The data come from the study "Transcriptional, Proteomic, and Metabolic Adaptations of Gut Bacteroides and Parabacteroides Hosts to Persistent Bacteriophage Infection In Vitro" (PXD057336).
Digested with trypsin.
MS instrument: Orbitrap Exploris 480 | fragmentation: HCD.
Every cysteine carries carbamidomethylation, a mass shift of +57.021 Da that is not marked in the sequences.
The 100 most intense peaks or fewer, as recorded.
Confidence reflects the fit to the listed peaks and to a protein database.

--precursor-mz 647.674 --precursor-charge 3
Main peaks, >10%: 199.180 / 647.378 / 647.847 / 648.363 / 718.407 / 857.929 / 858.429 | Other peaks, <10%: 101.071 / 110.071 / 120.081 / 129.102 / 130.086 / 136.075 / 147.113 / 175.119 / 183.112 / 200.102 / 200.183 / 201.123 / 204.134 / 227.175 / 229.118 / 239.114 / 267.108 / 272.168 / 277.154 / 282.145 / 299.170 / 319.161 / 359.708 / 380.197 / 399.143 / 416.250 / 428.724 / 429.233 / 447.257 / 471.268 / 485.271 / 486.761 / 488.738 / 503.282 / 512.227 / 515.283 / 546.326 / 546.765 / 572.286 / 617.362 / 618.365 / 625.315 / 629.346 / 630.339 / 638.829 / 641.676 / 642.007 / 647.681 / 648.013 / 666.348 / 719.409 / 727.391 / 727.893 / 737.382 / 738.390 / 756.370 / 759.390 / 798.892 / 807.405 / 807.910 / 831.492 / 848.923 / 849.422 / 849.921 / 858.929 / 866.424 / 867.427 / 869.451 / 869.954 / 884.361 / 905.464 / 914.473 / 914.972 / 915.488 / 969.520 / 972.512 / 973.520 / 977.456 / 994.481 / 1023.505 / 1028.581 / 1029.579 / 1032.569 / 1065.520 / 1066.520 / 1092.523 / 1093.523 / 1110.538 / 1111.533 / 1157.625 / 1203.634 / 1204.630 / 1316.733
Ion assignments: 147.113 [y1] | 204.134 [y2] | 319.161 [y3] | 447.257 [y4] | 546.326 [y5] | 617.362 [y6] | 718.407 [y7] | 359.708 [y7++] | 831.492 [y8] | 416.250 [y8++] | 1032.569 [y11] | 1203.634 [y13] | 727.391 [y15++] | 807.405 [y16++] | 857.929 [y17++] | 572.286 [y17+++] | 914.473 [y18++] | 227.175 [b2] | 625.315 [b5] | 1023.505 [b10] | 1110.538 [b11] | 869.451 [b17++] | 129.102 [y1-H2O] | 130.086 [y1-NH3] | 798.892 [y16-NH3++] | 848.923 [y17-H2O++] | 849.422 [y17-NH3++] | 905.464 [y18-H2O++] | 1092.523 [b11-H2O] | 546.765 [b11-H2O++] | 199.180 [a2] | 641.676 [precursor-H2O+++] | 647.681 [precursor+++] | 183.112 [internal SI-H2O] | 201.123 [internal SI] | 399.143 [internal TCH] | 512.227 [internal ITCH] | 110.071 [immonium H] | 200.183 [a2 M+1] | 618.365 [y6 M+1] | 642.007 [precursor-H2O+++ M+1] | 648.013 [precursor+++ M+1] | 719.409 [y7 M+1] | 727.893 [y15++ M+1] | 807.910 [y16++ M+1] | 849.921 [y17-NH3++ M+1] | 858.429 [y17++ M+1] | 858.929 [y17++ M+2] | 869.954 [b17++ M+1] | 914.972 [y18++ M+1] | 1093.523 [b11-H2O M+1] | 1111.533 [b11 M+1] | 1204.630 [y13 M+1]
Interpretation: IITCHIGNGGSITAVKDGK [90%]
Calculated monoisotopic mass: 1940.0149 Da
Backbone bonds with an ion: 16 of 18
Measured neutral mass: 1940.000 Da